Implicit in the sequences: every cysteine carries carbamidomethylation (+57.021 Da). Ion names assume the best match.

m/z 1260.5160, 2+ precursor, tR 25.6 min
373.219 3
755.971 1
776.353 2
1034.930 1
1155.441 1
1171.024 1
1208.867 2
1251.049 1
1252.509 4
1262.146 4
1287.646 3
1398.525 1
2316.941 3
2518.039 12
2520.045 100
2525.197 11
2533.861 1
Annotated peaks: y3+ +PTR at 373.219 | y9+ at 1155.441 | y11+ +QD at 1398.525 | b7-H2O+ at 776.353
Best match: AMYSIDINDVQDQCSCCSPTR
Probability: 0.60
Runners-up: none
Measured neutral mass: 2519.017 Da

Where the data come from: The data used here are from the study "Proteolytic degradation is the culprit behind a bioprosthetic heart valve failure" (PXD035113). Organism: Homo sapiens. The peptides come from proteins digested with trypsin. Which instrument? maXis.